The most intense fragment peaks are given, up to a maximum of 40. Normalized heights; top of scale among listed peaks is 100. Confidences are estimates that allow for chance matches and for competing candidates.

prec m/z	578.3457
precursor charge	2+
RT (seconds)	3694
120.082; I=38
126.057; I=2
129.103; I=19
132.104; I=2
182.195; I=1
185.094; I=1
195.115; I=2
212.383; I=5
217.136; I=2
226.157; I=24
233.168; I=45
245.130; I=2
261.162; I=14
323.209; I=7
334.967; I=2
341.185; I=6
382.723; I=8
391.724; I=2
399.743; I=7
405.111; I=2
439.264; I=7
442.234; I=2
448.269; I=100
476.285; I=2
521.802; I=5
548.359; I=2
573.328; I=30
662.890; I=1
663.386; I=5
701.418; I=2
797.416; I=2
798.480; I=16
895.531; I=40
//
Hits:
  IFPPKPKDTL	95%
PTMs: none
Calculated mass: 1154.6699 Da
Backbone bonds with an ion: 6 of 9
Neutral mass: 1154.677 Da
Residues whose order the peaks leave open: P6-T9
Peak annotations:
- 132.104: y1 +L
- 573.328: y5
- 701.418: y6 +K
- 798.480: y7 +P
- 399.743: y7++
- 895.531: y8 +P
- 448.269: y8++
- 521.802: y9++ +F
- 261.162: b2 +IF
- 439.264: y8-H2O++
- 663.386: b6-NH3
- 233.168: a2
- 195.115: internal-PP
- 217.136: internal-FP-CO
- 226.157: internal-PK
- 245.130: internal-FP
- 323.209: internal-PPK
- 341.185: internal-PKD
- 442.234: internal-PKDT
- 548.359: internal-PPKPK
- 120.082: imm F

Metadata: Taxonomy: Oryctolagus sp. 'Rabbit_OD'. Sample conditions: material: purified SUMO-remnant antibody; treatment: cross-linked with NQTGG peptide (DSS). Digestion of the proteins employed chymotrypsin.